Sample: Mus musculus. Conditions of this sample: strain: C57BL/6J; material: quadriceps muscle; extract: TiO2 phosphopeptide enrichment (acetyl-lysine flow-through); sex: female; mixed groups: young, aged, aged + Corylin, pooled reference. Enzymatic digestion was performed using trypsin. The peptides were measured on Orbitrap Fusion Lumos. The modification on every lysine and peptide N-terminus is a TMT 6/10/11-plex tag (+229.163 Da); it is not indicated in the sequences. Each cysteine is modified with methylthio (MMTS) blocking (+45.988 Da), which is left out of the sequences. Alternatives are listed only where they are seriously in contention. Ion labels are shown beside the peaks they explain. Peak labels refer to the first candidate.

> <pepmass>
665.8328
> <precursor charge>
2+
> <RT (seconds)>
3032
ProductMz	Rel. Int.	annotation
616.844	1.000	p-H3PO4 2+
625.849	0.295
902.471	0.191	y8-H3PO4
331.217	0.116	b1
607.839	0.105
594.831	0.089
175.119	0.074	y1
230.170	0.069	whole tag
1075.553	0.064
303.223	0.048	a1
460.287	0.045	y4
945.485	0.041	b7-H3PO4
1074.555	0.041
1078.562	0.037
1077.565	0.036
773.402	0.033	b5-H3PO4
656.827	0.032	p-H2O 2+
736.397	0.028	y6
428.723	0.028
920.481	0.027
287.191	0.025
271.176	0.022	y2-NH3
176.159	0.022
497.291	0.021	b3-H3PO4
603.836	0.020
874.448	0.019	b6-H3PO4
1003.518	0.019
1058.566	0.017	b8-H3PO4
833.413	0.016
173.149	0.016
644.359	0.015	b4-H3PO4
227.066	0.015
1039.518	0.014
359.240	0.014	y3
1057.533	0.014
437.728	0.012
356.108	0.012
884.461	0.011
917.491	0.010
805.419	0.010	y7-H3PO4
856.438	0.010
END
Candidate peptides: {"TPS(ph)FETALR": "probable, 95%"}
Modifications: phosphorylation on S3
Elemental formula: C53[13C]4H93N13[15N]O20P
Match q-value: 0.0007
From protein: Obscurin (Obscn, A2AAJ9)
Position in protein: 7887-7895
Organism: Mus musculus
Neutral mass: 1329.651 Da